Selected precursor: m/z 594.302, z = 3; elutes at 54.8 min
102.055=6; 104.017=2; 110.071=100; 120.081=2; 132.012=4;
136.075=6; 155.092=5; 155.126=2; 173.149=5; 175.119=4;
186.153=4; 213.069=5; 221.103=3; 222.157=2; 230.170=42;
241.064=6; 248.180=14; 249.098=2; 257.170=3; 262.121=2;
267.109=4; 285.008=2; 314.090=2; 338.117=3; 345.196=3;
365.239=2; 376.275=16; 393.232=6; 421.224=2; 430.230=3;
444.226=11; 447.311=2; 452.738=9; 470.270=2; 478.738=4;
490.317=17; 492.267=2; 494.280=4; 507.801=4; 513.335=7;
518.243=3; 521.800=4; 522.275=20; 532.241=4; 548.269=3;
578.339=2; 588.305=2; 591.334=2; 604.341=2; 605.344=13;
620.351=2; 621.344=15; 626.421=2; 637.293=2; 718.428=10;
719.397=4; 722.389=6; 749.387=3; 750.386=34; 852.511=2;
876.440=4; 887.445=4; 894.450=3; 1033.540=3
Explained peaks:
- y1, 376.275
- y2, 490.317
- y3, 605.344
- y4, 718.428
- b1, 393.232
- b2, 522.275
- b3, 621.344
- b4, 750.386
- b6++, 532.241
- b8-H2O++, 637.293
- a1, 365.239
- a2, 494.280
- a4, 722.389
- internal H(+15.99)C(+57.02), 314.090
- immonium E, 102.055
- immonium H, 110.071
- immonium Y, 136.075
- tag ion, 230.170
Matches:
1) (+229.16)-YEVEH(+15.99)C(+57.02)LDNK(+229.16) [0.55]
Precursor neutral mass: 1779.884 Da

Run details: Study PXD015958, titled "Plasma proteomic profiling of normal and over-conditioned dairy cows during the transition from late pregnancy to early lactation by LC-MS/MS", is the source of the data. Taxon: Bos taurus. Proteins were proteolysed with trypsin. The experiment used Q Exactive Plus as its mass spectrometer.